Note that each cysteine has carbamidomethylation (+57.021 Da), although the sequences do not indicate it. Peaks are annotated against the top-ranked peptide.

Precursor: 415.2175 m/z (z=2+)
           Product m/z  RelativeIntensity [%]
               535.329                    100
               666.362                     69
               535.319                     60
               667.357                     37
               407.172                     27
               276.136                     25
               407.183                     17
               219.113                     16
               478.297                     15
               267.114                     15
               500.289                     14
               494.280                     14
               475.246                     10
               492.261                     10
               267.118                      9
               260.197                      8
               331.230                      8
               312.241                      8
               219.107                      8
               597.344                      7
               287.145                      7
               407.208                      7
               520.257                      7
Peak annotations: {"260.197": "y2", "267.114": "a2", "331.230": "y3", "407.172": "internal-MGFA", "478.297": "y4", "535.319": "y5", "666.362": "y6"}
Likeliest peptide: YMGFALK
Chance of being right: 99%
Modified residues: none | Elemental formula: C40H60N8O9S | Theoretical neutral mass: 828.4204 Da | Error: +0.1 ppm | Bonds covered: 5 of 6 | Residues whose order the peaks leave open: L6-K7

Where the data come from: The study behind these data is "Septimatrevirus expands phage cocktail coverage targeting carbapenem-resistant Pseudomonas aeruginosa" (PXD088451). Peptides were generated by digestion with trypsin. Mass spectrometer used: timsTOF HT.